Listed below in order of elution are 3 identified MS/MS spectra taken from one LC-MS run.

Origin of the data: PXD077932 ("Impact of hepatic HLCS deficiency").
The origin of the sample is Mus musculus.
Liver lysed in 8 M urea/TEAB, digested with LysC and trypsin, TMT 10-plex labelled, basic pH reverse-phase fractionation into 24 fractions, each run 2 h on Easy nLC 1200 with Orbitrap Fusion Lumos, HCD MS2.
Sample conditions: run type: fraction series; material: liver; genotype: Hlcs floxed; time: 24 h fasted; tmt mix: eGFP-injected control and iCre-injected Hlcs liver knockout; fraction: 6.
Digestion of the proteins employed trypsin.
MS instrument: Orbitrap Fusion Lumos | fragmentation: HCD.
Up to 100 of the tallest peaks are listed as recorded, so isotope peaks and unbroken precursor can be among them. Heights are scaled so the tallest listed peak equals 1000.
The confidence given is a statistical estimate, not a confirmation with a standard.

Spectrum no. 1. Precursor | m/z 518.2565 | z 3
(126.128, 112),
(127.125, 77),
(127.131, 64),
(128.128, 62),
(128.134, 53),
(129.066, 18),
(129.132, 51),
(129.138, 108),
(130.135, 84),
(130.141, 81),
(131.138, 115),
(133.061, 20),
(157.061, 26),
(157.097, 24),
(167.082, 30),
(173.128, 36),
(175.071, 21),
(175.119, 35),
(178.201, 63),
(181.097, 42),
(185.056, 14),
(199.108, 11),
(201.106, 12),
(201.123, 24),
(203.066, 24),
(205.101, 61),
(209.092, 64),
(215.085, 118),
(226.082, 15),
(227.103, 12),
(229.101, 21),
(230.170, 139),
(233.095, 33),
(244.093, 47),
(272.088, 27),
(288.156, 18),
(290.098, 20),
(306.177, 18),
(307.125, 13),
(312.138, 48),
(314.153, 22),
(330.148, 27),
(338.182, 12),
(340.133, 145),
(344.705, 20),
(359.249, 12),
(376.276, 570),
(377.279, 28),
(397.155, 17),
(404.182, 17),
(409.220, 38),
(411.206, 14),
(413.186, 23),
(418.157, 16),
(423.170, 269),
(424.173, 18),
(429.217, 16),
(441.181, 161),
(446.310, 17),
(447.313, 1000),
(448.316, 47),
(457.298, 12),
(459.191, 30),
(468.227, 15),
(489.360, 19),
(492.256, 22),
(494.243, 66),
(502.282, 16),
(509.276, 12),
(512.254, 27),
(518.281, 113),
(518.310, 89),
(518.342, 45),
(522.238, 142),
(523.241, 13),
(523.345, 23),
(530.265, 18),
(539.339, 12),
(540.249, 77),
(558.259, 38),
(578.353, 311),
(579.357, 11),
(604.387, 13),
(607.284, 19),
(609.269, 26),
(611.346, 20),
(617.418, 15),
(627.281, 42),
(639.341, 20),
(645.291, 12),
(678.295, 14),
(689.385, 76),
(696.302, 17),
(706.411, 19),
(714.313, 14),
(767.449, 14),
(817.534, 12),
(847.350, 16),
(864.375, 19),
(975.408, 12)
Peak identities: 376.276: y1 +K(+229.16); 447.313: y2 +A; 578.353: y3 +M; 706.411: y4 +Q; 227.103: b2 +EP; 459.191: b4 +MT; 558.259: b5 +V; 645.291: b6 +S; 847.350: b8 +SD; 975.408: b9 +Q; 359.249: y1-17; 689.385: y4-17; 209.092: b2-18; 340.133: b3-18; 441.181: b4-18; 540.249: b5-18; 627.281: b6-18; 714.313: b7-18; 199.108: a2; 330.148: a3; 530.265: a5; 512.254: parent-18^3+; 157.061: int(SS-18); 173.128: int(TV-28); 175.071: int(SS); 185.056: int(SD-18); 201.106: int(PM-28); 201.123: int(TV); 203.066: int(SD); 205.101: int(MT-28); 215.085: int(MT-18); 229.101: int(PM); 233.095: int(MT); 244.093: int(DQ); 272.088: int(SSD-18); 288.156: int(TVS); 290.098: int(SSD); 418.157: int(SSDQ); 429.217: int(PMTV); 230.170: whole tag; 126.128: reporter ion; 127.125: reporter ion; 127.131: reporter ion; 128.128: reporter ion; 128.134: reporter ion; 129.132: reporter ion; 129.138: reporter ion; 130.135: reporter ion; 130.141: reporter ion; 131.138: reporter ion; 377.279: y1 isotope; 448.316: y2 isotope; 579.357: y3 isotope
Rank 1: EPMTVSSDQMAK(+229.16)
Posterior probability: 99%
Mods: a TMT 6/10/11-plex tag on K12
Monoisotopic mass: 1551.7476 Da
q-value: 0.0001
Taxon: Mus musculus
Precursor neutral mass: 1551.748 Da
Residues whose order the peaks leave open: E1-P2, M3-T4, S7-D8

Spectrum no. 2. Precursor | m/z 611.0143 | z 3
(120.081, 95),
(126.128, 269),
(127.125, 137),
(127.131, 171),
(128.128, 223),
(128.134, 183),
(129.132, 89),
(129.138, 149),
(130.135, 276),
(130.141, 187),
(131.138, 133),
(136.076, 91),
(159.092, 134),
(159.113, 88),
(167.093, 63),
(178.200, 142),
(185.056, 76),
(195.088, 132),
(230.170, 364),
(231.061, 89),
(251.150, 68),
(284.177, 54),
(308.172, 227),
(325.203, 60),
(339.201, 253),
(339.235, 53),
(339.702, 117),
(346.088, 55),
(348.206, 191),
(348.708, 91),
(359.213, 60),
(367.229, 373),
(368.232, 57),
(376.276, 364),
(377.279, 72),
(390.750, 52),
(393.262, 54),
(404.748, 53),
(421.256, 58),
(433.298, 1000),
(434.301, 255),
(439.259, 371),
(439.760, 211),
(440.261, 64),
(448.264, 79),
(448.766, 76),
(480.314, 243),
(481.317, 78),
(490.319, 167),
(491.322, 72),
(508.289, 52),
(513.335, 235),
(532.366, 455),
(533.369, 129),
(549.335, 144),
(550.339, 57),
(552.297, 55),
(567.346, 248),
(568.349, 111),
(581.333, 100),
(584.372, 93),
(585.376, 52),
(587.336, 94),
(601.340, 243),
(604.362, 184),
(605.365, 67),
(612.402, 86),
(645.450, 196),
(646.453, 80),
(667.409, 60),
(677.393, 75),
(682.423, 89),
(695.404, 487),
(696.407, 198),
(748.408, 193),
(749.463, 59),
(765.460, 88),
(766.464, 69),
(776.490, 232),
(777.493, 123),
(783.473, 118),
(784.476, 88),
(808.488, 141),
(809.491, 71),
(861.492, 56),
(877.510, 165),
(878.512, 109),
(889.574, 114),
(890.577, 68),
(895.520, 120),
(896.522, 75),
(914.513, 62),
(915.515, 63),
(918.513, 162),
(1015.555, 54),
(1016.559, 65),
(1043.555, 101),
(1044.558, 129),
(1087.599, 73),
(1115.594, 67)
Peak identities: 376.276: y1 +K(+229.16); 433.298: y2 +G; 490.319: y3 +G; 604.362: y4 +N; 682.423: b6; 783.473: b7 +T; 914.513: b8 +M; 1043.555: b9 +E; 587.336: y4-17; 765.460: b7-18; 1015.555: a9; 230.170: whole tag; 126.128: reporter ion; 127.125: reporter ion; 127.131: reporter ion; 128.128: reporter ion; 128.134: reporter ion; 129.132: reporter ion; 129.138: reporter ion; 130.135: reporter ion; 130.141: reporter ion; 131.138: reporter ion; 377.279: y1 isotope; 434.301: y2 isotope; 491.322: y3 isotope; 605.365: y4 isotope; 766.464: b7-18 isotope; 784.476: b7 isotope; 915.515: b8 isotope; 1016.559: a9 isotope; 1044.558: b9 isotope
Rank 1: DRLLLATMEALNGGK(+229.16)
Posterior probability: 99%
Mods: a TMT 6/10/11-plex tag on K15
Monoisotopic mass: 1830.0236 Da
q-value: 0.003
Taxon: Mus musculus
Precursor neutral mass: 1830.021 Da
Residues whose order the peaks leave open: D1-A6, A10-L11

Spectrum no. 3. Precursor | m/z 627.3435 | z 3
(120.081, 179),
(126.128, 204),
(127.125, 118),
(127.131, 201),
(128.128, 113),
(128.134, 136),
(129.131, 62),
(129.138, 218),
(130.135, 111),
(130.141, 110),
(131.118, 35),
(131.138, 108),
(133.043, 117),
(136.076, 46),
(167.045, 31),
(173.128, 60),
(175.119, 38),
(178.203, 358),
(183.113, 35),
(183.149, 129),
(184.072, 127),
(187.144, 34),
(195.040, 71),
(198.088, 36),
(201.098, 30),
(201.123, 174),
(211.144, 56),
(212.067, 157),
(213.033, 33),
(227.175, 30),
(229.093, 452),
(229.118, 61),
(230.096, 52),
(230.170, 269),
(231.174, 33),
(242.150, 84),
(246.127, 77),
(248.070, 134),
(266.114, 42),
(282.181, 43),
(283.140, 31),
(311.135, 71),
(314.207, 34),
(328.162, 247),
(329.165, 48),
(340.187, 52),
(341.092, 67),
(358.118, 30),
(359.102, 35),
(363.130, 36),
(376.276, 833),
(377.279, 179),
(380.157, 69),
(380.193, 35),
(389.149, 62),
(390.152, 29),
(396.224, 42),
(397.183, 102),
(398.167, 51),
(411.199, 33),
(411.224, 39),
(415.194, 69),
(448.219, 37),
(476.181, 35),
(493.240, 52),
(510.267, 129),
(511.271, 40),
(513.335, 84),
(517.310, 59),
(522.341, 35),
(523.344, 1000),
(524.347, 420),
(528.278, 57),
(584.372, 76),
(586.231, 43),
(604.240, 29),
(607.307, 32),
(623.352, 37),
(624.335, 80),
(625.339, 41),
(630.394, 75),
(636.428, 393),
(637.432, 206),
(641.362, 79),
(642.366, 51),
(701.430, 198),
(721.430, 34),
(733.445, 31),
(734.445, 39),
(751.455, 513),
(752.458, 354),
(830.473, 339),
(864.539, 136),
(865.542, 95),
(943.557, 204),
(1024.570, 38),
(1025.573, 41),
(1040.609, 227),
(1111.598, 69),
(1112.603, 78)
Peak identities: 376.276: y1 +K(+229.16); 523.344: y2 +F; 636.428: y3 +L; 751.455: y4 +D; 864.539: y5 +I; 1024.570: y6 +C(+57.02); 1111.598: y7 +S; 229.093: b2 +NN; 328.162: b3 +V; 415.194: b4 +S; 528.278: b5 +L; 641.362: b6 +L; 733.445: y4-18; 212.067: b2-17; 311.135: b3-17; 397.183: b4-18; 398.167: b4-17; 510.267: b5-18; 623.352: b6-18; 624.335: b6-17; 201.098: a2; 173.128: int(SL-28); 183.113: int(SL-18); 201.123: int(SL); 227.175: int(LL); 229.118: int(ID); 242.150: int(LQ); 248.070: int(SC(+57.02)); 314.207: int(SLL); 389.149: int(C(+57.02)ID); 476.181: int(SC(+57.02)ID); 120.081: imm(F); 133.043: imm(C(cam)); 230.170: whole tag; 126.128: reporter ion; 127.125: reporter ion; 127.131: reporter ion; 128.128: reporter ion; 128.134: reporter ion; 129.131: reporter ion; 129.138: reporter ion; 130.135: reporter ion; 130.141: reporter ion; 131.138: reporter ion; 230.096: b2 isotope; 231.174: whole tag isotope; 329.165: b3 isotope; 377.279: y1 isotope; 390.152: int(C(+57.02)ID) isotope; 511.271: b5-18 isotope; 524.347: y2 isotope; 625.339: b6-17 isotope; 637.432: y3 isotope; 642.366: b6 isotope; 752.458: y4 isotope; 865.542: y5 isotope; 1025.573: y6 isotope; 1112.603: y7 isotope
Rank 1: NNVSLLQSC(+57.02)IDLFK(+229.16)
Posterior probability: 99%
Mods: carbamidomethylation on C9 and a TMT 6/10/11-plex tag on K14
Monoisotopic mass: 1879.0076 Da
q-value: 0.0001
Taxon: Mus musculus
Precursor neutral mass: 1879.009 Da
Residues whose order the peaks leave open: none